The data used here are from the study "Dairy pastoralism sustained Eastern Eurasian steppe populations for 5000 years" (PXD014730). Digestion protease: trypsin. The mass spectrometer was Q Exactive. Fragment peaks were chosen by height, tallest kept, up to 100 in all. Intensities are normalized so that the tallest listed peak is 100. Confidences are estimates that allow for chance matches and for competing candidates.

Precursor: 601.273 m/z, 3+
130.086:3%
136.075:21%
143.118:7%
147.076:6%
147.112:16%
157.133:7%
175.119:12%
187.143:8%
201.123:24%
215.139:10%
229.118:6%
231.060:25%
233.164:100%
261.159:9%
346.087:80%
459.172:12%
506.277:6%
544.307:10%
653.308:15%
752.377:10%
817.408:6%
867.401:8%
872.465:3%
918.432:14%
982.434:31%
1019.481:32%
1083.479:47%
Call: FLDDDLTDDVM(+15.99)C(+57.02)AKK (high, 99%)
Matched intensity: 86%; Bonds covered: 8 of 14; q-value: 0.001; Order not shown by the fragments: F1-L2, D3-L6, C12-K14
Interpreted peaks:
130.09: y1-17
147.11: y1
187.14: int LT-28
201.12: int LD-28
215.14: int LT
229.12: int LD
231.06: int DD
233.16: a2
261.16: b2
346.09: int DDD
459.17: int LDDD
506.28: y4
653.31: y5
752.38: y6
867.40: y7
918.43: y8-64
982.43: y8
1019.48: y9-64
1083.48: y9